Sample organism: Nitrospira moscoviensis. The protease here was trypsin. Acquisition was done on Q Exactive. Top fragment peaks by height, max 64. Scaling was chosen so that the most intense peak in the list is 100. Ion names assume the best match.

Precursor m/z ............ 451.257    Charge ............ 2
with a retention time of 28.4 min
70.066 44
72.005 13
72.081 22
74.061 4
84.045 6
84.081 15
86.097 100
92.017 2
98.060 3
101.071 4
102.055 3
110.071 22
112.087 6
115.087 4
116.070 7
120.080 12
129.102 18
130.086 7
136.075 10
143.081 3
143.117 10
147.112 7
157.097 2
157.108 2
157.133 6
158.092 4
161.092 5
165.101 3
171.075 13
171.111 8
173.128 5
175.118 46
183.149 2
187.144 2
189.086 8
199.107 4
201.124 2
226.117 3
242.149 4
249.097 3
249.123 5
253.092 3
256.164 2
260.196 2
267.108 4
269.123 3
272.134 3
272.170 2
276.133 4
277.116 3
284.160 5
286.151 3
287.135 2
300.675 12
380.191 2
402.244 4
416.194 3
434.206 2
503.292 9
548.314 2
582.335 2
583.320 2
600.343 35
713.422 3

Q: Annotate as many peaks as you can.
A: y1 +R 175.118, y3 +IN 402.244, y4 +T 503.292, y5 +P 600.343, y5 2+ 300.675, y6 +L 713.422, b2 +ST 189.086, y1-H2O 157.108, y1-NH3 158.092, y2-NH3 272.134, y5-H2O 582.335, y5-NH3 583.320, b2-H2O 171.075, b3-H2O 284.160, a2 161.092, int(PT-CO) 171.111, int(PT) 199.107, P immonium 70.066, T immonium 74.061, L/I immonium 86.097, R-NH3 immonium 112.087

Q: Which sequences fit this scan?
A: STLPTINR (confidence 99%)